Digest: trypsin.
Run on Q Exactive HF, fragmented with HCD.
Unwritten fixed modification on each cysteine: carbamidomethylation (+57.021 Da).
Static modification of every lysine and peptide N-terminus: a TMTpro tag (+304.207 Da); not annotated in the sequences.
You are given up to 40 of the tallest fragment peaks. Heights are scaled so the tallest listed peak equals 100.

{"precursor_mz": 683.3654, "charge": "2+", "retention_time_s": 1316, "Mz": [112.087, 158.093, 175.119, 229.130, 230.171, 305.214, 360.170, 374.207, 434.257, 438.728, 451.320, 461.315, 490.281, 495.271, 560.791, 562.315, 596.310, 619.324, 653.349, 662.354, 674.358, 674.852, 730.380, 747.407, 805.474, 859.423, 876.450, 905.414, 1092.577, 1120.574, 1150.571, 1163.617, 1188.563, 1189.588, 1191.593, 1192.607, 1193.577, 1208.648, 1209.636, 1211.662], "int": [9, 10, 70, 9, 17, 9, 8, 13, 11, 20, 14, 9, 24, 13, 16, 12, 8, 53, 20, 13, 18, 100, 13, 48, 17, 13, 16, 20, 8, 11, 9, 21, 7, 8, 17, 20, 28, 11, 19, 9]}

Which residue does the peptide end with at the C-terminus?
Arginine, R.

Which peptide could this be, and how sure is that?
1) RGNDEIMAR (confidence 0.99)

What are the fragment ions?
112.087 -> R-NH3 immonium | 158.093 -> y1-NH3 | 175.119 -> y1 | 229.130 -> y2-NH3 | 305.214 -> tag ion | 360.170 -> y3-NH3 | 374.207 -> b4++ | 438.728 -> b5++ | 461.315 -> b1 | 490.281 -> y4 | 495.271 -> b6++ | 560.791 -> b7++ | 596.310 -> b8++ | 619.324 -> y5 | 674.358 -> precursor-H2O++ | 674.852 -> precursor-NH3++ | 730.380 -> b4-NH3 | 747.407 -> b4 | 859.423 -> b5-NH3 | 876.450 -> b5 | 905.414 -> y8 | 1092.577 -> a7 | 1120.574 -> b7